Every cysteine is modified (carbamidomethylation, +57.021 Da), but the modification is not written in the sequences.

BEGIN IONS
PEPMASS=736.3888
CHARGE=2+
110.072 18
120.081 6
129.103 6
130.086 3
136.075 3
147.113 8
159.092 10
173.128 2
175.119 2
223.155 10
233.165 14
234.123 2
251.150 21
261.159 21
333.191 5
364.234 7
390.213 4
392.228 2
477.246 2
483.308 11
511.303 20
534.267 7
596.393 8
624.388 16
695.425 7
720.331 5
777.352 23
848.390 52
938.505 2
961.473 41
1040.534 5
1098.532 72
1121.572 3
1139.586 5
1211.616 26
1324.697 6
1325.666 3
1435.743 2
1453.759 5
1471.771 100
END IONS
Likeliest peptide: FLLHLAGGEGSGWK
Probability: 99%
PTMs: none
Chemical formula: C69H102N18O18
Matched intensity: 96%
Residues the ladder does not order: G8-E9
Explained peaks: 147.113 y1, 333.191 y2, 390.213 y3, 477.246 y4, 534.267 y5, 720.331 y7, 777.352 y8, 848.390 y9, 961.473 y10, 1098.532 y11, 1211.616 y12, 1324.697 y13, 261.159 b2, 511.303 b4, 624.388 b5, 695.425 b6, 938.505 b9, 1139.586 b12, 1325.666 b13, 129.103 y1-H2O, 130.086 y1-NH3, 1121.572 b12-H2O, 233.165 a2, 483.308 a4, 596.393 a5, 1471.771 precursor, 223.155 internal-LH-CO, 251.150 internal-LH, 364.234 internal-LLH, 110.072 immonium H, 120.081 immonium F, 159.092 immonium W

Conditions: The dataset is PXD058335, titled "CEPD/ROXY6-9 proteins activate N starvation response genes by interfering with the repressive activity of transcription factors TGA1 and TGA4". Sample: Arabidopsis thaliana. Conditions of this sample: strain: Col-0; material: root; treatment: biotin 150 µM, 1 h; extract: streptavidin pull-down of biotinylated proteins. Digested with trypsin. Instrument: Q Exactive HF. Multiply charged fragments may be listed at their singly charged m/z, since the data were charge-deconvoluted.